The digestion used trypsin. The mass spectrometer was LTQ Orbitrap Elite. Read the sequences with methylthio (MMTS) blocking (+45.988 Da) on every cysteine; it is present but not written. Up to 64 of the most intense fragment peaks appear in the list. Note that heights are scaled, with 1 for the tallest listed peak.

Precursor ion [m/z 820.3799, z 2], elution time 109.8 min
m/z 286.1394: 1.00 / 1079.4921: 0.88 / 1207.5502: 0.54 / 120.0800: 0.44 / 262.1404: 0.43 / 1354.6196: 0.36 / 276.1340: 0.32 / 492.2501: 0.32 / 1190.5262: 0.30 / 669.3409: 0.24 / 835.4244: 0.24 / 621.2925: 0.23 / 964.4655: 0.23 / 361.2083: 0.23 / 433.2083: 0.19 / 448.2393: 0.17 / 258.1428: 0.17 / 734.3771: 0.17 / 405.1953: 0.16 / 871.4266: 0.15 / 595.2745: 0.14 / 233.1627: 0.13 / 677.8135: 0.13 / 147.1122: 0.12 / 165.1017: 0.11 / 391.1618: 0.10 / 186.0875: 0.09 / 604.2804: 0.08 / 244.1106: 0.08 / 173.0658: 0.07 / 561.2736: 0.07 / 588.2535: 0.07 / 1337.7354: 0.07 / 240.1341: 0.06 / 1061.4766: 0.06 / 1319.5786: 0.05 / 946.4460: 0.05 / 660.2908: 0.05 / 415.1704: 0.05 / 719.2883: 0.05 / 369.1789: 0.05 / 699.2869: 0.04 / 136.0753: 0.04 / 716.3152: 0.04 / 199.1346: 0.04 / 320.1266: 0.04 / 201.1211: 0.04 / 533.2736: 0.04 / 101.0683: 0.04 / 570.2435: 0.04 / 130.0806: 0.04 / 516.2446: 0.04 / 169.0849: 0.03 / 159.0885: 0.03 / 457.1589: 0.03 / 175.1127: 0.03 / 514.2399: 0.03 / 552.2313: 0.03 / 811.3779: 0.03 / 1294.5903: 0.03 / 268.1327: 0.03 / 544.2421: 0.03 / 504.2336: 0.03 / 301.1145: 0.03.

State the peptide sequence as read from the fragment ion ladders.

Precursor: m/z 820.3799; charge: 2+; neutral mass: 1638.745 Da.

y series read C-terminus first; origin at water plus a proton (19.018):
y1 147.1122: +128.0944 = K
y2 262.1404: +115.0282 = D
y3 361.2083: +99.0679 = V
y4 492.2501: +131.0418 = M
y5 621.2925: +129.0424 = E
y6 734.3771: +113.0846 = L/I
y7 835.4244: +101.0473 = T
y8 964.4655: +129.0411 = E
y9 1079.4921: +115.0266 = D
y10 1207.5502: +128.0581 = Q
y11 1354.6196: +147.0694 = F
Going from the last y ion to the whole peptide (MH+): 285.13 = a gap that could be E + R, or V + W

b-ion ladder, read starting at the N-terminus, from a single proton (1.007):
b ion 286.1394: +285.1321 = a gap that could be E + R, or V + W
b ion 433.2083: +147.0689 = F

The steps fix <gap 285.1321>FQDETLEMVDK, where a mass stands for residues that they leave open. Any L could be I.

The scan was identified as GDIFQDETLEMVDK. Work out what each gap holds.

285.1321 = GDI (calculated 285.132)
Total: 1638.745 Da calculated, 1638.745 Da from the precursor.

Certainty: 0.99
Fragment ions:
mz,ion
147.1122,y1
262.1404,y2
361.2083,y3
492.2501,y4
621.2925,y5
734.3771,y6
835.4244,y7
964.4655,y8
1079.4921,y9
1207.5502,y10
604.2804,y10++
1354.6196,y11
677.8135,y11++
286.1394,b3
433.2083,b4
946.4460,y8-H2O
1061.4766,y9-H2O
1190.5262,y10-NH3
595.2745,y10-H2O++
268.1327,b3-H2O
544.2421,b5-NH3
258.1428,a3
811.3779,precursor-H2O++
276.1340,internal-FQ
391.1618,internal-FQD
120.0800,F immonium